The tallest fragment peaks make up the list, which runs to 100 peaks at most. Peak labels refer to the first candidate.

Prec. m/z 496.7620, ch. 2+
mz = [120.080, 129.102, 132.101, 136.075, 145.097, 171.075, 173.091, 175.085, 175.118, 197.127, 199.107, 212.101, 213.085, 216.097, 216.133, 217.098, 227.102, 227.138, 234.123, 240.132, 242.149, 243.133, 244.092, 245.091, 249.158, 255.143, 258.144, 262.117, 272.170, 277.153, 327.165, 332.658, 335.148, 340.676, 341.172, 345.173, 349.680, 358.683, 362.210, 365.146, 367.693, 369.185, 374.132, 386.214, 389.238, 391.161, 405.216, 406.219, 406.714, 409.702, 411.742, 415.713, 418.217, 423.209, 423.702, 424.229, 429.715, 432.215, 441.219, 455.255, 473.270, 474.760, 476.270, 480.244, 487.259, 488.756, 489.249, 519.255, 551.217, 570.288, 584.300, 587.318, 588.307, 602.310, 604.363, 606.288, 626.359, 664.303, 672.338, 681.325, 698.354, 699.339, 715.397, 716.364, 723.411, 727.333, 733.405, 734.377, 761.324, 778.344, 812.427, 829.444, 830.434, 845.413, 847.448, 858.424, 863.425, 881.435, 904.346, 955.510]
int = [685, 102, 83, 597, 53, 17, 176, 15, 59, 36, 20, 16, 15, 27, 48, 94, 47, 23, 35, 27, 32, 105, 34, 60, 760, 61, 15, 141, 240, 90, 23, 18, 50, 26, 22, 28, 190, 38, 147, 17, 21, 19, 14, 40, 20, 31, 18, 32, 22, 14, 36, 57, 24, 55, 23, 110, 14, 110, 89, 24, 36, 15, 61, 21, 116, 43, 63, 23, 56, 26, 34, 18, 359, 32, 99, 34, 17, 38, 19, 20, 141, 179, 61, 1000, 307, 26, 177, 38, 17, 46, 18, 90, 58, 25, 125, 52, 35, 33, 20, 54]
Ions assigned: {"175.118": "y1 +R", "272.170": "y2 +P", "386.214": "y3 +N", "487.259": "y4 +T", "588.307": "y5 +T", "716.364": "y6 +Q", "358.683": "y6²⁺", "829.444": "y7 +I", "277.153": "b2 +YI", "255.143": "y2-NH3", "369.185": "y3-NH3", "698.354": "y6-H2O", "699.339": "y6-NH3", "349.680": "y6-H2O²⁺", "812.427": "y7-NH3", "406.219": "y7-H2O²⁺", "406.714": "y7-NH3²⁺", "249.158": "a2", "212.101": "internal-NP", "216.097": "internal-TN", "242.149": "internal-IQ", "136.075": "imm. Y"}
Putative peptide: YIQTTNPR
Assignment confidence: secure
Alternatives: none
Modified residues: none
Precursor mass error: +0.8 ppm
Explained intensity: 48%
Protein: Protein npp-24 (npp-24, Q09372)
Protein positions: 255-262
Species: Caenorhabditis elegans
Precursor neutral mass: 991.509 Da
Order not fixed by the main ion series: none

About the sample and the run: In terms of species, the sample is from Caenorhabditis elegans. Embryo extracts incubated with GFP-Trap beads, washed, boiled in SDS buffer, SDS-PAGE and in-gel digestion; nanoLC (C18, 73-min gradient) on Orbitrap Exploris 480 with FAIMS Pro (CV -45/-65), DDA, label-free quantification. Recorded for this sample: material: embryos; treatment: heat stress (26 °C); extract: GFP-Trap immunoprecipitation. Proteins were digested with trypsin. MS instrument: Orbitrap Exploris 480 | fragmentation: HCD.